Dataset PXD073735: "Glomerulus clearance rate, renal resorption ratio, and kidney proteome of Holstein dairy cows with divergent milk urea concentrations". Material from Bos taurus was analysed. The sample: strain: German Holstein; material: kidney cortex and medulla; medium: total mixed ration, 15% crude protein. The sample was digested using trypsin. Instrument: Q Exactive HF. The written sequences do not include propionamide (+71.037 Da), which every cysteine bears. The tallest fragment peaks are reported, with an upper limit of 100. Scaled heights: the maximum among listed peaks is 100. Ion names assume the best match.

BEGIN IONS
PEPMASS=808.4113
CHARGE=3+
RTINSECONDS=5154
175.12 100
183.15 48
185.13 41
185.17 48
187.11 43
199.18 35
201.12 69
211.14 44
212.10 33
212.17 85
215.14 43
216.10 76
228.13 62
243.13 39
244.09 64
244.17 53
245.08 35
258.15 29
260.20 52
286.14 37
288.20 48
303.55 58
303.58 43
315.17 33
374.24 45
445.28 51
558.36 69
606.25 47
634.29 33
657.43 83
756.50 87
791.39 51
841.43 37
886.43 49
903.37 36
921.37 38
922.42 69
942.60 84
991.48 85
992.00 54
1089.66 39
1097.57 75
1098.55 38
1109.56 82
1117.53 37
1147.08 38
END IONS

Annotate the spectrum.
y(2) (260.20), y(3) (374.24), y(4) (445.28), y(5) (558.36), y(6) (657.43), y(7) (756.50), y(9) (942.60), y(10) (1089.66), b(2) (245.08), b(5) (606.25), b(7) (921.37), b(7)-H2O (903.37)

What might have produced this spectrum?
EDITM(ox)WEVNEAFSVVVLANIK
P(correct): 99%
Could also be: -